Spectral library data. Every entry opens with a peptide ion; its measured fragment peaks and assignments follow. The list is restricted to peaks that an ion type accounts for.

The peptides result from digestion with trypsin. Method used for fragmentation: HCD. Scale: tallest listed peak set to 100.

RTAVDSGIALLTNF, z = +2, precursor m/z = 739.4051
```text
120.080=91.6 immonium F
157.133=5.9 IA-CO internal
166.085=25.7 y1
185.128=10.8 IA internal
187.143=7.5 LT-CO internal
197.127=13.4 LT-H2O internal
199.179=9.9 LL-CO internal
215.138=14.8 LT internal
216.096=49.4 TN internal
227.174=8.4 LL internal
262.117=6.0 y2-H2O
263.101=27.3 y2-NH3
280.127=46.8 y2
364.147=15.7 y3-NH3
381.174=17.4 y3
400.714=24.7 b8²⁺
436.233=46.3 b9²⁺
476.246=6.0 y4-H2O
477.234=8.2 y4-NH3
492.775=13.4 b10²⁺
543.286=27.6 b5
599.841=8.1 b12²⁺
687.338=32.1 b7
772.427=17.5 a8
800.421=42.1 b8
843.466=13.9 a9
871.458=100.0 b9
956.550=25.8 a10
984.541=79.7 b10
1069.631=24.0 a11
1097.624=39.5 b11
1170.679=9.4 a12
1198.675=15.2 b12
```
Confidence: very strong, 99%

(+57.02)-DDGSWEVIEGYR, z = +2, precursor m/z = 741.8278
```text
136.075=31.9 immonium Y
145.060=59.5 a1
158.092=8.6 y1-NH3
159.091=100.0 immonium W
173.055=11.8 b1
175.118=35.8 y1
260.087=51.0 a2
270.071=11.6 b2-H2O
288.081=98.6 b2
316.128=19.7 WE internal
345.103=43.3 b3
395.202=60.6 y3
399.223=11.4 VIEG internal
404.139=9.1 a4
414.124=44.1 b4-H2O
432.135=31.5 b4
524.245=53.5 y4
600.201=20.0 b5-H2O
637.328=72.3 y5
736.396=74.0 y6
747.252=9.6 b6
847.430=8.4 y7-H2O
865.439=90.8 y7
1051.518=69.9 y8
1138.548=26.0 y9
1195.571=53.2 y10
```
Confidence: strong, 90%

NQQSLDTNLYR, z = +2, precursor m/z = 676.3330
```text
101.071=68.1 immonium Q
136.075=35.3 immonium Y
158.092=23.8 y1-NH3
175.119=93.9 y1
225.098=26.7 b2-H2O
226.081=100.0 b2-NH3
243.109=88.1 b2
338.181=42.3 y2
354.139=18.1 b3-NH3
371.165=16.1 b3
451.266=18.2 y3
565.306=22.1 y4
666.356=96.8 y5
764.362=15.4 y6-NH3
781.382=67.5 y6
894.463=35.6 y7
981.496=72.0 y8
1109.560=22.9 y9
```
Confidence: very strong, 99%